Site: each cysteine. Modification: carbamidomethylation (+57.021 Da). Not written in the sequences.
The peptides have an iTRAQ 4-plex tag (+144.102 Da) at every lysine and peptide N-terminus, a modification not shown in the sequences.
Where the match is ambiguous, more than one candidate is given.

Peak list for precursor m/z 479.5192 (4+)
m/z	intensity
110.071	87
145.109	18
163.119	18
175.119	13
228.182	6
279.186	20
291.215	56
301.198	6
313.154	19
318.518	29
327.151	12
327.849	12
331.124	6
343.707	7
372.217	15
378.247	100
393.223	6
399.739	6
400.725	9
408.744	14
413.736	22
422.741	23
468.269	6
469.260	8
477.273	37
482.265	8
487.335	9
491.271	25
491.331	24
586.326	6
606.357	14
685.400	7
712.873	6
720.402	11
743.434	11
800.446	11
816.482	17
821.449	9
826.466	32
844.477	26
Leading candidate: RGQVTGTHLTNDISK (99%)
Modifications: only the fixed ones; Chemical formula: C75[13C]6H139N25[15N]2O26; Calculated mass: 1914.0527 Da; Share of listed intensity explained: 70%; From protein: Sterol-4-alpha-carboxylate 3-dehydrogenase, decarboxylating (Nsdhl, Q9R1J0); Protein positions: 11-25; Species: Mus musculus; Measured neutral mass: 1914.048 Da
Peaks accounted for:
110.071	87	imm H
145.109	18	tag ion
163.119	18	unassigned
175.119	13	unassigned
228.182	6	unassigned
279.186	20	unassigned
291.215	56	y1+
301.198	6	unassigned
313.154	19	unassigned
318.518	29	unassigned
327.151	12	unassigned
327.849	12	b8+++
331.124	6	internal TND
343.707	7	b5++
372.217	15	b6++
378.247	100	y2+
393.223	6	unassigned
399.739	6	unassigned
400.725	9	unassigned
408.744	14	unassigned
413.736	22	b7-H2O++
422.741	23	b7++
468.269	6	unassigned
469.260	8	b3-NH3+
477.273	37	unassigned
482.265	8	b8-H2O++
487.335	9	unassigned
491.271	25	b8++
491.331	24	y3+
586.326	6	unassigned
606.357	14	y4+
685.400	7	unassigned
712.873	6	b12++
720.402	11	y5+
743.434	11	b6+
800.446	11	unassigned
816.482	17	a7+
821.449	9	y6+
826.466	32	b7-H2O+
844.477	26	b7+

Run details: Derived from Mus musculus. Conditions of this sample: material: sperm; itraq mix: Cmtm4 knockout and wild type. Protease: trypsin. Mass spectrometer used: Q Exactive.